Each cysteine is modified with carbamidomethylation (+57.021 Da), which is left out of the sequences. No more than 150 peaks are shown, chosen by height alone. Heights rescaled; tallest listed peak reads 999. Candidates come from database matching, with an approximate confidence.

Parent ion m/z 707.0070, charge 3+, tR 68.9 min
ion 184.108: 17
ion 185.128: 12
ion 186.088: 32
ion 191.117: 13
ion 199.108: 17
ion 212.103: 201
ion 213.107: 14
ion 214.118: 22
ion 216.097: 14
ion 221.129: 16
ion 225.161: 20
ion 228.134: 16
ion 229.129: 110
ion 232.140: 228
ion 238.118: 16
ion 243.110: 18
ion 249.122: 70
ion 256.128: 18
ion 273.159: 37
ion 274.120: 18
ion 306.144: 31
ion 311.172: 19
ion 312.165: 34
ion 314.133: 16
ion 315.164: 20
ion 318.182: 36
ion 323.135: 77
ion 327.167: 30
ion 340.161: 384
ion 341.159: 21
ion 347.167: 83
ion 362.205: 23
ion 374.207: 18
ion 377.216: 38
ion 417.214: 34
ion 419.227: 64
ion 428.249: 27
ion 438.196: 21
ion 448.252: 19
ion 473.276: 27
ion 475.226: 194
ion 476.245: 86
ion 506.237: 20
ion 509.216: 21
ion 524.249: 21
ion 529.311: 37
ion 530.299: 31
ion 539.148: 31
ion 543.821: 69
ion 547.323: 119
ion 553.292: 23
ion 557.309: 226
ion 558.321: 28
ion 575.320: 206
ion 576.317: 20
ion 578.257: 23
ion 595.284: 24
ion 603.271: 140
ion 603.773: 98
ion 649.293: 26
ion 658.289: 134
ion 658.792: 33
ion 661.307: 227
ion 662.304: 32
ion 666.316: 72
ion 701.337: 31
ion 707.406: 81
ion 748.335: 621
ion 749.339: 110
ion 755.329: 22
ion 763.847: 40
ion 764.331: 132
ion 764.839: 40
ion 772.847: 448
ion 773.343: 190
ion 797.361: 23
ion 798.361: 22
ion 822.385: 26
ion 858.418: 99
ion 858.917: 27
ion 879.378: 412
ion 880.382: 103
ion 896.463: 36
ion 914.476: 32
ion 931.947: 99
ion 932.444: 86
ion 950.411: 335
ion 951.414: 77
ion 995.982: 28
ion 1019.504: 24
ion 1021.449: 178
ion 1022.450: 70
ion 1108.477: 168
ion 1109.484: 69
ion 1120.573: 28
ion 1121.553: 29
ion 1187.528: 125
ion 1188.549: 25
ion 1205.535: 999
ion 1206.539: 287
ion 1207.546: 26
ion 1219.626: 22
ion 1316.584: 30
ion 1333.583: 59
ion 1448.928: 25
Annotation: 232.140 y2 | 347.167 y3 | 475.226 y4 | 238.118 y4^2 | 661.307 y5 | 748.335 y6 | 879.378 y7 | 950.411 y8 | 1021.449 y9 | 1108.477 y10 | 1205.535 y11 | 603.271 y11^2 | 1333.583 y12 | 772.847 y14^2 | 822.385 y15^2 | 318.182 b3 | 419.227 b4 | 476.245 b5 | 575.320 b6 | 914.476 b9 | 1187.528 y11-18 | 1316.584 y12-17 | 658.289 y12-18^2 | 763.847 y14-18^2 | 764.331 y14-17^2 | 557.309 b6-18 | 896.463 b9-18 | 448.252 a5 | 547.323 a6 | 701.337 prec-17^3 | 184.108 int(PN-28) | 212.103 int(PN) | 221.129 int(FT-28) | 243.110 int(NQ) | 249.122 int(FT) | 256.128 int(PSA) | 274.120 int(SW) | 306.144 int(FTG) | 311.172 int(VPN) | 327.167 int(PSAA) | 340.161 int(PNQ) | 362.205 int(LFT) | 524.249 int(PNQPS) | 595.284 int(PNQPSA) | 213.107 int(PN) isotope | 603.773 y11^2 isotope | 658.792 y12-18^2 isotope | 749.339 y6 isotope | 764.839 y14-17^2 isotope | 773.343 y14^2 isotope | 880.382 y7 isotope | 951.414 y8 isotope | 1022.450 y9 isotope | 1109.484 y10 isotope | 1206.539 y11 isotope | 1207.546 y11 2nd isotope
Assignment: GLFTGVPNQPSAAMSWQDGR
Estimated probability: 99%
Alternative assignments: none close
Elemental formula: C92H139N27O29S; Theoretical neutral mass: 2117.9953 Da; Error: +1.8 ppm; Bonds covered: 15 of 19; Taxon: Homo sapiens; Observed mass: 2117.999 Da; Residues whose order the peaks leave open: G1-F3, P7-N8, G19-R20

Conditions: Sample source (organism): Homo sapiens. Experimental condition: material: exosomes (extracellular vesicles) from AML blasts; clinical group: acute myeloid leukemia; method: LC-MS/MS, Q Exactive. For digestion, trypsin was used. Spectra were acquired by HCD fragmentation.